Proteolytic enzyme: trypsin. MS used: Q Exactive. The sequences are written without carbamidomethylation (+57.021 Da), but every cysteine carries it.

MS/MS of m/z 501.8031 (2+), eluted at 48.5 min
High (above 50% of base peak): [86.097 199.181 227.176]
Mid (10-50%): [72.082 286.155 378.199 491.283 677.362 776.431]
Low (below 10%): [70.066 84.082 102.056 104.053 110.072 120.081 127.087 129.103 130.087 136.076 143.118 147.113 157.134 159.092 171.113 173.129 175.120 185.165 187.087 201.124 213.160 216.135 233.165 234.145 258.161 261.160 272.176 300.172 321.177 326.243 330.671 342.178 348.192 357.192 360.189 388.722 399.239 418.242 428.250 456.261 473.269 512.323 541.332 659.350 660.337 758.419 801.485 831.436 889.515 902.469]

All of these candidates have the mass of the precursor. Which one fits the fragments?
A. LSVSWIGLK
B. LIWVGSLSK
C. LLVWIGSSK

C

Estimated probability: 0.99
Matched peaks: {"72.082": "immonium V", "84.082": "immonium K-NH3", "86.097": "immonium L/I", "129.103": "y1-H2O", "130.087": "y1-NH3", "143.118": "internal-IG-CO", "147.113": "y1", "159.092": "immonium W", "171.113": "internal-IG", "185.165": "internal-LV-CO", "199.181": "a2", "213.160": "internal-LV", "216.135": "y2-H2O", "227.176": "b2", "234.145": "y2", "258.161": "internal-VW-CO", "272.176": "internal-WI-CO", "286.155": "internal-VW", "300.172": "internal-WI", "321.177": "y3", "326.243": "b3", "330.671": "y6-NH3++", "357.192": "internal-WIG", "360.189": "y4-H2O", "378.199": "y4", "388.722": "y7++", "399.239": "internal-LVW", "456.261": "internal-VWIG", "473.269": "y5-H2O", "491.283": "y5", "512.323": "b4", "659.350": "y6-H2O", "660.337": "y6-NH3", "677.362": "y6", "758.419": "y7-H2O", "776.431": "y7", "889.515": "y8"}